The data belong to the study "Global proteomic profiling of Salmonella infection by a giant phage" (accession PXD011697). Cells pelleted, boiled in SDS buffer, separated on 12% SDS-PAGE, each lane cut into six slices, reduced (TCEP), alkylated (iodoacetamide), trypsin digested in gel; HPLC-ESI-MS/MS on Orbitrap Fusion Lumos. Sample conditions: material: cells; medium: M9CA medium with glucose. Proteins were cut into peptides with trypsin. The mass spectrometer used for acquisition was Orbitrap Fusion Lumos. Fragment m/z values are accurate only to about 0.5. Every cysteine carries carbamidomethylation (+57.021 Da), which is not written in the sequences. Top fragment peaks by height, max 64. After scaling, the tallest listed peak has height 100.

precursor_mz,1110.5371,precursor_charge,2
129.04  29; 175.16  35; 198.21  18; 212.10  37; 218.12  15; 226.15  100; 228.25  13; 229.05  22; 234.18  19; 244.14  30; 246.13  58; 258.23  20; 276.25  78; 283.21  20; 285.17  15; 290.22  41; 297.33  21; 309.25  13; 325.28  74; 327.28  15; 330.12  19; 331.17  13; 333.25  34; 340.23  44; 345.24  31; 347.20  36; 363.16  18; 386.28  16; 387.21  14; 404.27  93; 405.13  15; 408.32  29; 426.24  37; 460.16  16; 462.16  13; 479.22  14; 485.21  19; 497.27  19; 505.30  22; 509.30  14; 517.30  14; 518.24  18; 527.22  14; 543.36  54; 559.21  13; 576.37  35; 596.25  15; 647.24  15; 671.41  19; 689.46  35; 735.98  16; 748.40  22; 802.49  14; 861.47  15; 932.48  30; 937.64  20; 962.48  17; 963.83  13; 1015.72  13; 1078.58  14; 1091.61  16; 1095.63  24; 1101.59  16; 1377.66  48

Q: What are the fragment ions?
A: y(2)+ at 234.18, y(3)+ at 363.16, y(4)+ at 462.16, y(5)+ at 576.37, y(6)+ at 689.46, y(8)+ at 932.48, y(9)+ at 1095.63, y(12)+ at 1377.66, y(17)++ at 937.64, b(2)+ at 246.13, b(3)+ at 347.20, b(6)+ at 671.41, y(3)-H2O+ at 345.24, y(9)-NH3+ at 1078.58, b(2)-H2O+ at 228.25, b(2)-NH3+ at 229.05, b(3)-NH3+ at 330.12, b(4)-H2O+ at 426.24, a(2)+ at 218.12, precursor-H2O++ at 1101.59

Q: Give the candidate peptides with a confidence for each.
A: NMTPQVTAPNAYGWLNVESK
Probability: 0.99

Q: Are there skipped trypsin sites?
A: It has none.

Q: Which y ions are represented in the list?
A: y2, y3, y4, y5, y6, y8, y9, y12 and y17.

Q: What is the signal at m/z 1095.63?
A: The ion at m/z 1095.63 is y(9)+, corresponding to the last 9 residues (YGWLNVESK), charge 1+.

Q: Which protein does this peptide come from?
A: Virion structural protein (SPN3US_0142, G5DEN5), residues 80 to 99.